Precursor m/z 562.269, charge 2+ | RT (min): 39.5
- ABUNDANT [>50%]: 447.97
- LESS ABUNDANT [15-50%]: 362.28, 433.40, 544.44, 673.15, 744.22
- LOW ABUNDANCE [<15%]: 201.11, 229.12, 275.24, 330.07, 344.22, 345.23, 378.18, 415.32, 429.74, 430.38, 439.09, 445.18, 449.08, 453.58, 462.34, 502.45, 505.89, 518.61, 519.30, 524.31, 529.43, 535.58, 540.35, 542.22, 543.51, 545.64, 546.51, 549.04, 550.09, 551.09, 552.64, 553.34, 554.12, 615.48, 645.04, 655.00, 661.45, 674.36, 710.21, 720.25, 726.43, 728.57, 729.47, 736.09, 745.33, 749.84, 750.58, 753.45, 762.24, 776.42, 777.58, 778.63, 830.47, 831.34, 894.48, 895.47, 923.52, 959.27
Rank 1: EAFDDLASQK, 99%
Mods: none | Monoisotopic mass: 1122.5193 Da | Share of listed intensity explained: 31% | Backbone bonds with an ion: 7 of 9 | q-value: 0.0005 | Neutral mass: 1122.523 Da | Order taken from the database: E1-A2, Q9-K10
Interpreted peaks:
275.24  y2
362.28  y3
433.40  y4
546.51  y5
661.45  y6
776.42  y7
923.52  y8
462.34  y8++
201.11  b2
344.22  y3-H2O
345.23  y3-NH3
415.32  y4-H2O
445.18  b4-H2O
831.34  b8-H2O
553.34  precursor-H2O++
777.58  y7 isotope

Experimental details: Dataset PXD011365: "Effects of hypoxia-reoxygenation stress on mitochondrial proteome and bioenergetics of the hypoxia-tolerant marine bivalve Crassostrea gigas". The sample was prepared from Magallana gigas. Recorded for this sample: material: gill mitochondria. Proteolysis was carried out with trypsin. The peptide ions were fragmented by CID. Expect fragment mass errors of up to 0.5 m/z.